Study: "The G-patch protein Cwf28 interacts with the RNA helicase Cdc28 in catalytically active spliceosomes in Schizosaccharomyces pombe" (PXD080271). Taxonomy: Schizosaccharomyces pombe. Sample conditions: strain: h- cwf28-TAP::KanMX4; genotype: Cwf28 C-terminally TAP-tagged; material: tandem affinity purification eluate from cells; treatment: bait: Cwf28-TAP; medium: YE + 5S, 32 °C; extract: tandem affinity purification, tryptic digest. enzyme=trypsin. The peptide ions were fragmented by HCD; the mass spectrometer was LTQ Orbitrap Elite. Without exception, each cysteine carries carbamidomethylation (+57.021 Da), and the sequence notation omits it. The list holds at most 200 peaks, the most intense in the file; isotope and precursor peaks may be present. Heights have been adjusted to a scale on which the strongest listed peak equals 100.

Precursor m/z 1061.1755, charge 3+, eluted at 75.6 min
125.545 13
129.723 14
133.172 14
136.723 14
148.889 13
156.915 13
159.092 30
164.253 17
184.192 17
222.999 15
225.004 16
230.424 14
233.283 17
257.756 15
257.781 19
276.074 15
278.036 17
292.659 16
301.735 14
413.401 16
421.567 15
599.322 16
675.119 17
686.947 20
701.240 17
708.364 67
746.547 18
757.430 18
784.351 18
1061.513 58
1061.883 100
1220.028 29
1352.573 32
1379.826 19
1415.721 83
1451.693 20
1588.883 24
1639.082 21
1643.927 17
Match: EMILSSSADSSMIVWEPDTNTGIWVVTGR
ID confidence: 0.60
Observed mass: 3180.505 Da
Fragment matches: 159.092 (W immonium), 708.364 (y_13++), 1415.721 (y_13), 1451.693 (b_14)